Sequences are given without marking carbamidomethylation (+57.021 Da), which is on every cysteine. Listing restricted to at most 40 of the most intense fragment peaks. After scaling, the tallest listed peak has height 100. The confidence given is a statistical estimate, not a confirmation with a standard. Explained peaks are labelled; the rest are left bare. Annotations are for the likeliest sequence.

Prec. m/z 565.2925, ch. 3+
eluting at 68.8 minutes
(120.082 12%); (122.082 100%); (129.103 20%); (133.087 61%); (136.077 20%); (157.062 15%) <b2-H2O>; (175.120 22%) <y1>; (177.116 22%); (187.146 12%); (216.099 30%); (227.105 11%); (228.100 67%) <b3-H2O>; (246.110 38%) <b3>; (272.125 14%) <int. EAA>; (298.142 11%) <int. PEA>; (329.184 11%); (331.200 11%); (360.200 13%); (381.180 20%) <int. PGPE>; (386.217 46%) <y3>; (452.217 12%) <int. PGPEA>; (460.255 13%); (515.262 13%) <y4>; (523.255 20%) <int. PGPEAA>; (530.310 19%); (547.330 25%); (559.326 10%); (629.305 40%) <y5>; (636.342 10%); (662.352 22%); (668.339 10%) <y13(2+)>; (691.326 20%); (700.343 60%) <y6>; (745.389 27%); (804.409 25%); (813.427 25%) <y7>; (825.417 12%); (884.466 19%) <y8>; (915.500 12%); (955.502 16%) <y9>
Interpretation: SSALPGPEAAIANEPNR
Posterior probability: 0.99
Other contenders: none
Modifications: none | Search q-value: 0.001 | Measured neutral mass: 1692.856 Da | Order not shown by the fragments: S1-A3, P5-E8, P15-N16

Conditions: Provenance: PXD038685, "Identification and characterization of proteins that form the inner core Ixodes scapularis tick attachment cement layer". Species listed for the study: Ixodes scapularis and Oryctolagus cuniculus. The sample: extract: urea protein extract, trypsin digest. Cleavage enzyme: trypsin. Instrument = Q Exactive HF.